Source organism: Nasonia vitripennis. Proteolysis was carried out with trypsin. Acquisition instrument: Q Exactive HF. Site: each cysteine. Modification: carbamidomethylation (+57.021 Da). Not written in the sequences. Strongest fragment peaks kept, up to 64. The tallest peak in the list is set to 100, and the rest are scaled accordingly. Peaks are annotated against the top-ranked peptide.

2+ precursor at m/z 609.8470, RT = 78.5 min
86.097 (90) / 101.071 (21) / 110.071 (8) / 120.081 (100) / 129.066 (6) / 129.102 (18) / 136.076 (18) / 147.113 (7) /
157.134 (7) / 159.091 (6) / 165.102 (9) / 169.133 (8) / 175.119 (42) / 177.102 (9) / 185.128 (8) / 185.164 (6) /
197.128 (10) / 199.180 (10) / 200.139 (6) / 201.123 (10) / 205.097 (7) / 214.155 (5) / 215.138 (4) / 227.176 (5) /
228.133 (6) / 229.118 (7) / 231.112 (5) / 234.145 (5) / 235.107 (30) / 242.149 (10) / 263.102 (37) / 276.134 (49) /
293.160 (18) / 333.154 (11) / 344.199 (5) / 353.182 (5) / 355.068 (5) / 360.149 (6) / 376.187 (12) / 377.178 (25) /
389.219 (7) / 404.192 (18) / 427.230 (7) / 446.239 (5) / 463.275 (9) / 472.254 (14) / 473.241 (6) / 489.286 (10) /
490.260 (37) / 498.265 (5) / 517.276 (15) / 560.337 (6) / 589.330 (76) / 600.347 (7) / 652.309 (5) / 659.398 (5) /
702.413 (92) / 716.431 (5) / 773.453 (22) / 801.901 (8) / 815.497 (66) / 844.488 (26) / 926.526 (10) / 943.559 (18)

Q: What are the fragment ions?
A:
175.119  y1
377.178  y3
490.260  y4
589.330  y5
702.413  y6
815.497  y7
943.559  y8
129.066  b2
276.134  b3
404.192  b4
517.276  b5
360.149  y3-NH3
472.254  y4-H2O
926.526  y8-NH3
463.275  y8-H2O(2+)
101.071  a2
177.102  int. GF-CO
199.180  int. LI-CO
201.123  int. LS
205.097  int. GF
214.155  int. QL-CO
227.176  int. LI
242.149  int. QL
333.154  int. GFQ
389.219  int. FQL
446.239  int. GFQL
86.097  Imm-L/I
120.081  Imm-F

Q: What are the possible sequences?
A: AGFQLIVLSDR
Match probability: 99%
Close rivals: -
Likely interfering peptide: DFIAGGVAAAISK [z=2] - y1 147.113, y2 234.145, b2 263.102, b3 376.187, y6 560.337, y8 716.431, y9 773.453, y10 844.488